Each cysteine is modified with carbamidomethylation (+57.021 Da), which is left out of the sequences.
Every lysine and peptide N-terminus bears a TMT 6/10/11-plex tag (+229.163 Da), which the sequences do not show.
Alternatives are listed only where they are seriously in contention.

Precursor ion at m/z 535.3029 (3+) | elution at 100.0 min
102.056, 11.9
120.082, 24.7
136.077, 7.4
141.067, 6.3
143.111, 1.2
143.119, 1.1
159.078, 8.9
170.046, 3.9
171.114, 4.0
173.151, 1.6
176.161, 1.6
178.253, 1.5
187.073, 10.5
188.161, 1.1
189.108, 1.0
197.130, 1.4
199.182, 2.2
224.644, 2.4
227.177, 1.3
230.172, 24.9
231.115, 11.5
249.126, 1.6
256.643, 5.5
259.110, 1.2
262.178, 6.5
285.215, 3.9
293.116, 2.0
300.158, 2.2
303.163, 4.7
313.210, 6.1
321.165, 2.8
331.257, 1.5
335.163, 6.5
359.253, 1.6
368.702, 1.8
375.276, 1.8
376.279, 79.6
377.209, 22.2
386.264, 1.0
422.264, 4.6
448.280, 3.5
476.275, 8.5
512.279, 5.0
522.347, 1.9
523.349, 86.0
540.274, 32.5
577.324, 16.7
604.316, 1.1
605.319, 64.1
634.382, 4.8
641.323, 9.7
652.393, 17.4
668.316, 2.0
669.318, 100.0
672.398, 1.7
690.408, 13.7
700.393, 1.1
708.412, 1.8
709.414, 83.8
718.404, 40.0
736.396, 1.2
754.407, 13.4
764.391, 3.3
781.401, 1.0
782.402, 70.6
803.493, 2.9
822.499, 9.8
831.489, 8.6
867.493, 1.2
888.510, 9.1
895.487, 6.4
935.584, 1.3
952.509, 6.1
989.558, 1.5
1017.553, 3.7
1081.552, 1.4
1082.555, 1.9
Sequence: M(+15.99)YELLGEFK
Match confidence: 99%
Theoretical neutral mass: 1602.8733 Da | Precursor error: +8.4 ppm | Share of listed intensity explained: 86% | Bond coverage: 8 of 8 | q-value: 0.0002
Fragment annotation: 376.279 -> y1, 523.349 -> y2, 262.178 -> y2(2+), 652.393 -> y3, 709.414 -> y4, 822.499 -> y5, 935.584 -> y6, 377.209 -> b1, 540.274 -> b2, 669.318 -> b3, 782.402 -> b4, 895.487 -> b5, 952.509 -> b6, 1081.552 -> b7, 359.253 -> y1-NH3, 634.382 -> y3-H2O, 476.275 -> b2-CH4SO, 605.319 -> b3-CH4SO, 718.404 -> b4-CH4SO, 764.391 -> b4-H2O, 831.489 -> b5-CH4SO, 888.510 -> b6-CH4SO, 1017.553 -> b7-CH4SO, 512.279 -> a2, 641.323 -> a3, 754.407 -> a4, 867.493 -> a5, 143.119 -> int. LG-CO, 159.078 -> int. GE-CO, 171.114 -> int. LG, 187.073 -> int. GE, 199.182 -> int. LL-CO, 227.177 -> int. LL, 293.116 -> int. YE, 300.158 -> int. LGE, 102.056 -> immonium E, 120.082 -> immonium F, 136.077 -> immonium Y, 230.172 -> whole tag, 1082.555 -> b7 iso1

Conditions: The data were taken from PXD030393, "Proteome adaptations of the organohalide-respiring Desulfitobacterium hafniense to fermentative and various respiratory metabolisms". Species of origin: Desulfitobacterium hafniense DCB-2. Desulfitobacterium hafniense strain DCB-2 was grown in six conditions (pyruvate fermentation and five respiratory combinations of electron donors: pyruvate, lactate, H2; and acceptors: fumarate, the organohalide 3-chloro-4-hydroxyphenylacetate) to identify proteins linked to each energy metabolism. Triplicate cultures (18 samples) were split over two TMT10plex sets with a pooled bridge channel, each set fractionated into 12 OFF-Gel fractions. For digestion, trypsin was used. Fragment spectra were generated by HCD and measured on Orbitrap Fusion Lumos.